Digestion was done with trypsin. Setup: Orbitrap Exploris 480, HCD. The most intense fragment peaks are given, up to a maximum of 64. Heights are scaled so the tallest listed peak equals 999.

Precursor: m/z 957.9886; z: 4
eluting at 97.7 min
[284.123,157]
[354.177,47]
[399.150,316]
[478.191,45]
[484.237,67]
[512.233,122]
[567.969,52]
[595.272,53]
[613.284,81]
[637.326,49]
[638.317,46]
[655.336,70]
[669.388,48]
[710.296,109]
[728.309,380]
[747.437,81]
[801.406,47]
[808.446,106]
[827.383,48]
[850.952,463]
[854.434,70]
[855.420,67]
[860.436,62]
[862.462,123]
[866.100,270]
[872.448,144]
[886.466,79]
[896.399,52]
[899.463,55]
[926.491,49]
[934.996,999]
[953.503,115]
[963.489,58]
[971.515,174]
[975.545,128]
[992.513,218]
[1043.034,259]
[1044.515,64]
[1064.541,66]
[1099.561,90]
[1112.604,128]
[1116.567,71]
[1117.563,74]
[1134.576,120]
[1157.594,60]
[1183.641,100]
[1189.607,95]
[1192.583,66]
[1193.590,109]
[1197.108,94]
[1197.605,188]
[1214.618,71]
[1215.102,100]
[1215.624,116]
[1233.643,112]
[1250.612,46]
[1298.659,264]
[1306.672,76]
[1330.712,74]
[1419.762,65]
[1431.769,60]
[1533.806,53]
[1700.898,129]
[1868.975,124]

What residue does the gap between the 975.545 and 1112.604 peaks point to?
The gap amounts to 137.059; the matching residue is histidine (H) at residue mass 137.059.

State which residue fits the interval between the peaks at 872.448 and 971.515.
The residue matching the gap of 99.067 is valine (V), residue mass 99.068.

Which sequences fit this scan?
NGSITSIQAVYVPADDLTDPAPATTFAHLDATTVLSR (secure)

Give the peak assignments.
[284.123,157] int(PAD)
[354.177,47] b4-H2O+
[399.150,316] int(PADD)
[478.191,45] none
[484.237,67] none
[512.233,122] int(PADDL)
[567.969,52] none
[595.272,53] none
[613.284,81] int(PADDLT)
[637.326,49] none
[638.317,46] none
[655.336,70] b7-H2O+
[669.388,48] none
[710.296,109] none
[728.309,380] none
[747.437,81] y7+
[801.406,47] b8+
[808.446,106] none
[827.383,48] none
[850.952,463] y16++
[854.434,70] b9-H2O+
[855.420,67] b9-NH3+
[860.436,62] none
[862.462,123] y8+
[866.100,270] y25+++
[872.448,144] b9+
[886.466,79] y17++
[896.399,52] none
[899.463,55] none
[926.491,49] y18-NH3++
[934.996,999] y18++
[953.503,115] none
[963.489,58] none
[971.515,174] b10+
[975.545,128] y9+
[992.513,218] y19++
[1043.034,259] y20++
[1044.515,64] none
[1064.541,66] none
[1099.561,90] y21++
[1112.604,128] y10+
[1116.567,71] b11-H2O+
[1117.563,74] b11-NH3+
[1134.576,120] b11+
[1157.594,60] none
[1183.641,100] y11+
[1189.607,95] none
[1192.583,66] none
[1193.590,109] none
[1197.108,94] none
[1197.605,188] none
[1214.618,71] y23++
[1215.102,100] none
[1215.624,116] b12-H2O+
[1233.643,112] b12+
[1250.612,46] none
[1298.659,264] y25++
[1306.672,76] none
[1330.712,74] b13+
[1419.762,65] none
[1431.769,60] y13+
[1533.806,53] none
[1700.898,129] y16+
[1868.975,124] y18+

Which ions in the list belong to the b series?
b8, b9, b10, b11, b12 and b13.

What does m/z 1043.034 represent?
The peak at m/z 1043.034 belongs to y20++, i.e. the last 20 residues (TDPAPATTFAHLDATTVLSR), charge 2+.

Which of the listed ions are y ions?
y7, y8, y9, y10, y11, y13, y16, y17, y18, y19, y20, y21, y23 and y25.

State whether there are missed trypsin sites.
Zero.